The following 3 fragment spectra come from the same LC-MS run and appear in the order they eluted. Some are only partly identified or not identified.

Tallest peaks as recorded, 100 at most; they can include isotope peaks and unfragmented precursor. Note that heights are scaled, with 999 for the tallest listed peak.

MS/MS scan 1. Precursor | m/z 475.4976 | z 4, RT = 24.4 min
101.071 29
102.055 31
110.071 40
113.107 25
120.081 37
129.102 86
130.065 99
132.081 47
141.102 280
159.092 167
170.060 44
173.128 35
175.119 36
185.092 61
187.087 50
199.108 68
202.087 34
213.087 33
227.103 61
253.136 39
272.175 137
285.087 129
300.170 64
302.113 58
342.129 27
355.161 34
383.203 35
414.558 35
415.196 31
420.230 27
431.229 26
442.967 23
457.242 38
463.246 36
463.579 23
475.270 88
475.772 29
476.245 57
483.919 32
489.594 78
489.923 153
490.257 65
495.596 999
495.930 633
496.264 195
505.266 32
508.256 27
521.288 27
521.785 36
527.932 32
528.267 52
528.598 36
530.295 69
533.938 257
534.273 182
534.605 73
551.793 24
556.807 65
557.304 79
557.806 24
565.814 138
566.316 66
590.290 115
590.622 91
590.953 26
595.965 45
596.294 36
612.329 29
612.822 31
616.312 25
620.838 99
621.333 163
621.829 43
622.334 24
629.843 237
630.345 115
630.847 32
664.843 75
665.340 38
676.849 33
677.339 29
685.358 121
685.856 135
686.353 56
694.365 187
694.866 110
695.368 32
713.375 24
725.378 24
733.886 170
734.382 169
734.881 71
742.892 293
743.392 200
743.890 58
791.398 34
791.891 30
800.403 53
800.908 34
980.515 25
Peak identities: {"175.119": "y_1", "505.266": "y_3", "253.136": "y_3++", "530.295": "y_8++", "565.814": "y_9++", "629.843": "y_10++", "420.230": "y_10+++", "694.365": "y_11++", "463.246": "y_11+++", "742.892": "y_12++", "495.596": "y_12+++", "800.403": "y_13++", "533.938": "y_13+++", "595.965": "y_14+++", "300.170": "b_2", "415.196": "b_3", "521.288": "y_8-H2O++", "521.785": "y_8-NH3++", "556.807": "y_9-H2O++", "557.304": "y_9-NH3++", "620.838": "y_10-H2O++", "621.333": "y_10-NH3++", "685.358": "y_11-H2O++", "685.856": "y_11-NH3++", "733.886": "y_12-H2O++", "791.398": "y_13-H2O++", "272.175": "a_2", "185.092": "internal-DP-CO", "199.108": "internal-PE-CO", "213.087": "internal-DP", "227.103": "internal-PE", "302.113": "internal-WD", "342.129": "internal-DPE", "355.161": "internal-PEQ", "101.071": "immonium Q", "102.055": "immonium E", "159.092": "immonium W", "463.579": "y_11+++ isotope", "495.930": "y_12+++ isotope", "496.264": "y_12+++ 2nd isotope", "534.273": "y_13+++ isotope", "534.605": "y_13+++ 2nd isotope", "557.806": "y_9-NH3++ isotope", "566.316": "y_9++ isotope", "596.294": "y_14+++ isotope", "621.829": "y_10-NH3++ isotope", "622.334": "y_10-NH3++ 2nd isotope", "630.345": "y_10++ isotope", "630.847": "y_10++ 2nd isotope", "686.353": "y_11-NH3++ isotope", "694.866": "y_11++ isotope", "695.368": "y_11++ 2nd isotope", "734.382": "y_12-H2O++ isotope", "734.881": "y_12-H2O++ 2nd isotope", "743.392": "y_12++ isotope", "743.890": "y_12++ 2nd isotope", "800.908": "y_13++ isotope"}
Hits:
1. IWDPEQAAVIRDRC(+71.04)R [70%]
2. another sequence or form [30%]

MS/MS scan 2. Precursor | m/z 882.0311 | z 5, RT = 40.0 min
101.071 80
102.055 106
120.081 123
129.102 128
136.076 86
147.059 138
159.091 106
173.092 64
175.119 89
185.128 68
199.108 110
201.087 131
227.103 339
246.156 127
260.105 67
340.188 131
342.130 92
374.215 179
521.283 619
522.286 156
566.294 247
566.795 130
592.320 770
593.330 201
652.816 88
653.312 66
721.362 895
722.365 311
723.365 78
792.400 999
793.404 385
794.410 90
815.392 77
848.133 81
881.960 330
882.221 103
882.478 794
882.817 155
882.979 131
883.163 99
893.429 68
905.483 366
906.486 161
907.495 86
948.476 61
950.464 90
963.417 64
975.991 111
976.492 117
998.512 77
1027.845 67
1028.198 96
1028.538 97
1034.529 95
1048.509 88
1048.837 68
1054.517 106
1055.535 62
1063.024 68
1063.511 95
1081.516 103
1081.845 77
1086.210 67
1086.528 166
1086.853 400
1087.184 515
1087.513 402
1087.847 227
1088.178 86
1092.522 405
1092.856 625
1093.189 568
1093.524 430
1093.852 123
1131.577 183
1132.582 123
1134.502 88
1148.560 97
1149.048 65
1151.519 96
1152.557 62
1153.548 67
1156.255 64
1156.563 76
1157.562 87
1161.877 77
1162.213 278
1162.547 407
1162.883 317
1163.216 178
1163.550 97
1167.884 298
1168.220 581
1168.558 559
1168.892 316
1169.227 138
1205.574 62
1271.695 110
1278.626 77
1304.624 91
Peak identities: {"175.119": "y_1", "246.156": "y_2", "374.215": "y_3", "521.283": "y_4", "592.320": "y_5", "721.362": "y_6", "792.400": "y_7", "905.483": "y_8", "1034.529": "y_9", "1131.577": "y_10", "566.294": "y_10++", "1027.845": "y_26+++", "260.105": "b_2", "1151.519": "b_9", "893.429": "b_14++", "1092.522": "b_26+++", "1167.884": "b_28+++", "1205.574": "b_29+++", "1134.502": "b_9-NH3", "1048.509": "b_17-H2O++", "1148.560": "b_19-NH3++", "101.071": "a_1", "173.092": "internal-AE-CO", "185.128": "internal-LA", "199.108": "internal-PE-CO", "201.087": "internal-AE", "227.103": "internal-PE", "340.188": "internal-PEL", "342.130": "internal-DPE", "102.055": "immonium E", "120.081": "immonium F", "136.076": "immonium Y", "159.091": "immonium W", "522.286": "y_4 isotope", "566.795": "y_10++ isotope", "722.365": "y_6 isotope", "723.365": "y_6 2nd isotope", "793.404": "y_7 isotope", "794.410": "y_7 2nd isotope", "906.486": "y_8 isotope", "907.495": "y_8 2nd isotope", "1092.856": "b_26+++ isotope", "1093.189": "b_26+++ 2nd isotope", "1093.524": "b_26+++ 3rd isotope", "1132.582": "y_10 isotope", "1168.220": "b_28+++ isotope", "1168.558": "b_28+++ 2nd isotope", "1168.892": "b_28+++ 3rd isotope"}
Hits:
1. QMWKDYEGIC(+71.04)PIIHITNAQNQKYWQDPELAEAFQAR [80%]
2. another sequence or form [20%]

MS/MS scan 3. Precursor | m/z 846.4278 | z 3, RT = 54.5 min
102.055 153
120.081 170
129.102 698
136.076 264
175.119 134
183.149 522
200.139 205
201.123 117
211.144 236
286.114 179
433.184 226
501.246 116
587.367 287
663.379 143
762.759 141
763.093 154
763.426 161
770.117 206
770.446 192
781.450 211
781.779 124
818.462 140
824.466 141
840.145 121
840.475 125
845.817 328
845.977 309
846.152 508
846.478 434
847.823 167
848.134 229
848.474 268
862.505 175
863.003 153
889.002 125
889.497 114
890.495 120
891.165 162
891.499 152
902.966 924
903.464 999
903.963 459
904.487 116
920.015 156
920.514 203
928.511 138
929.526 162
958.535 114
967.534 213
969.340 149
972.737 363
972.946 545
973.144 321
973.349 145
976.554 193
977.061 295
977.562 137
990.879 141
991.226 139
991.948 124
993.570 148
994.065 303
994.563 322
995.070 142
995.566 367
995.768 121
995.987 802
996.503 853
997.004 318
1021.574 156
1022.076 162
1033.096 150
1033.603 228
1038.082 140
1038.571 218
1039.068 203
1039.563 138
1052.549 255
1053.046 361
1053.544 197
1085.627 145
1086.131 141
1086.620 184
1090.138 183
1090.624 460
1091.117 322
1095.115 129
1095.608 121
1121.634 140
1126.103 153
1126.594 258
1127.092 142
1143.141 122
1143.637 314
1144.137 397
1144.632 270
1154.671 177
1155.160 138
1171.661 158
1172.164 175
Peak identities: {"175.119": "y_1", "587.367": "y_4", "902.966": "y_15++", "995.987": "y_16++", "1052.549": "y_17++", "286.114": "b_3", "433.184": "b_4", "120.081": "immonium F", "136.076": "immonium Y", "903.464": "y_15++ isotope", "903.963": "y_15++ 2nd isotope", "1053.046": "y_17++ isotope", "1053.544": "y_17++ 2nd isotope"}
Hits:
1. NGNFIWPGYGDNMRVLDWILR with an M+1 precursor [90%]

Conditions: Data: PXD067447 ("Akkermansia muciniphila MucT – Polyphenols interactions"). The sample was obtained from Akkermansia muciniphila ATCC BAA-835. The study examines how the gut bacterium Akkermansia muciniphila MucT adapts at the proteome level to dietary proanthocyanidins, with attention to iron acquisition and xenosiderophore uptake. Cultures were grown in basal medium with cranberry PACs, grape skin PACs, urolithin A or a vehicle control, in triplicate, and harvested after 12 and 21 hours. Recorded for this sample: strain: MucT (ATCC BAA-835); material: cells; medium: basal medium; treatment: vehicle control; time: 12 h. Protease for the digest: trypsin. Instrument = Orbitrap Exploris 480; fragmentation = HCD.